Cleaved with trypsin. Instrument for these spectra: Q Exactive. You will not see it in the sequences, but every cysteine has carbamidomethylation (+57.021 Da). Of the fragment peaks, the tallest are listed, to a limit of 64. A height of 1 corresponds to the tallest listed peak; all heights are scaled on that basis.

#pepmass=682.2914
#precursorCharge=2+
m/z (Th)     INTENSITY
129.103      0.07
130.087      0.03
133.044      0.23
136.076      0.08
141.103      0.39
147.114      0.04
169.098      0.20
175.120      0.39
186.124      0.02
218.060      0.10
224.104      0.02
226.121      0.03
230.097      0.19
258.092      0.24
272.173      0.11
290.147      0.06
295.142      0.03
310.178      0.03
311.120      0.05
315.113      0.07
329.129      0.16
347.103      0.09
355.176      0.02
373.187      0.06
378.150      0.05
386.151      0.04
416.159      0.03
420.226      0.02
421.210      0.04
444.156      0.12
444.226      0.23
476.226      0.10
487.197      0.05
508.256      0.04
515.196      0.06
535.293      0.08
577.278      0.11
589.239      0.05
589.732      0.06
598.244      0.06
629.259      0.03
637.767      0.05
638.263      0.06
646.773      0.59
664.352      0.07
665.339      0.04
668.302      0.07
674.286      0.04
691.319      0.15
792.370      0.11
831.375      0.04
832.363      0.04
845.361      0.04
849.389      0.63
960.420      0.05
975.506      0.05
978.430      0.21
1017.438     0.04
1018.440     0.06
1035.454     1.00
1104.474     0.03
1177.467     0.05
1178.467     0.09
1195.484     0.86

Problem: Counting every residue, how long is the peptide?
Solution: A total of 12 residues.

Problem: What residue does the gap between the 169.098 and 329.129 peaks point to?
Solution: The peaks are 160.031 apart, matching cysteine (C) with carbamidomethylation with residue mass 160.031.

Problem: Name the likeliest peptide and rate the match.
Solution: {"APCGEGTNTWDR": "99%"}

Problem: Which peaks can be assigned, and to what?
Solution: 175.120 = y1 +R, 290.147 = y2 +D, 476.226 = y3 +W, 577.278 = y4 +T, 691.319 = y5 +N, 792.370 = y6 +T, 849.389 = y7 +G, 978.430 = y8 +E, 1035.454 = y9 +G, 1195.484 = y10 +C, 598.244 = y10 2+, 646.773 = y11 2+ +P, 169.098 = b2 +AP, 329.129 = b3 +C, 386.151 = b4 +G, 515.196 = b5 +E, 674.286 = y5-NH3, 831.375 = y7-H2O, 832.363 = y7-NH3, 960.420 = y8-H2O, 1017.438 = y9-H2O, 1177.467 = y10-H2O, 1178.467 = y10-NH3, 589.239 = y10-H2O 2+, 589.732 = y10-NH3 2+, 637.767 = y11-H2O 2+, 638.263 = y11-NH3 2+, 311.120 = b3-H2O, 141.103 = a2, 487.197 = a5, 218.060 = int. CG, 230.097 = int. PC-CO, 258.092 = int. PC, 315.113 = int. PCG, 347.103 = int. CGE, 444.156 = int. PCGE, 133.044 = imm. C(cam)

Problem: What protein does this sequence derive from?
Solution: Small ribosomal subunit protein uS10z/uS10x (RPS20A, P49200), residues 73 to 84 (not unique: other genes encoding it, 4).

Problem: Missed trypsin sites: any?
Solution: Zero.

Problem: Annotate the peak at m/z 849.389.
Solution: m/z 849.389 is due to y7, that is, the last 7 residues (GTNTWDR), charge 1+.

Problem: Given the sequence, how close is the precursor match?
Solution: Calculated m/z: 682.2884; error: +4.4 ppm.